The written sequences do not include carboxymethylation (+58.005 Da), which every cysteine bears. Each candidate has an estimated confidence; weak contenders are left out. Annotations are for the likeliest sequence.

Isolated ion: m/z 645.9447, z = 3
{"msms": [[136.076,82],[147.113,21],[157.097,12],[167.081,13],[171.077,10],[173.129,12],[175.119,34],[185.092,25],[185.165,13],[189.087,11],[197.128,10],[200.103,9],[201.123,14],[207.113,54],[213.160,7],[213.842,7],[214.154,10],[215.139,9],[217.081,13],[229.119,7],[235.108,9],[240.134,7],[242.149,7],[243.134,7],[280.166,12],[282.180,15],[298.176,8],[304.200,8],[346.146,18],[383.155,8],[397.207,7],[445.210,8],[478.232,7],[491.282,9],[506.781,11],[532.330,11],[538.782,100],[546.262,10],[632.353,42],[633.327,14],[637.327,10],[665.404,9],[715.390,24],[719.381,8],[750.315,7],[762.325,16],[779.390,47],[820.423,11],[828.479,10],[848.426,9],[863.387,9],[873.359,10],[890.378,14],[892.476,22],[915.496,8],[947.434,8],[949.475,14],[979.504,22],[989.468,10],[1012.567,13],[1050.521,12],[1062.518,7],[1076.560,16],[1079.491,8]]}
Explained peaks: 136.076 immonium Y, 147.113 y1, 207.113 a2, 235.108 b2, 491.282 y4, 719.381 y6, 848.426 y7, 949.475 y8
What it could be: {"AYSDM[+15.9949]CELTEEVSEKK": 0.90}
Modified residues: oxidation on M5
Formula: C79H126N18O34S2
Intensity explained: 20%
Bonds covered: 6 of 15
Protein match: Regulator of microtubule dynamics protein 3 (RMDN3, U3FRS4)
Protein's organism: Callithrix jacchus
Precursor neutral mass: 1934.812 Da
Order taken from the database: A1-Y2, S3-L8, E11-V12, S13-K15
Probable co-eluting peptide: TDPSIM[+15.9949]GGMIVR [z=2] - 175.119 y1, 217.081 b2, 632.353 y6, 779.390 y7, 892.476 y8, 979.504 y9, 1076.560 y10

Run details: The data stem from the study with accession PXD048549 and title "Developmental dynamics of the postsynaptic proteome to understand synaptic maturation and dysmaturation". Species in the dataset: Callithrix jacchus and Mus musculus. The sample: health: normal; time: adult; extract: postsynaptic density fraction. The enzyme used for digestion was trypsin. Instrument: Q Exactive HF-X; fragmentation: HCD.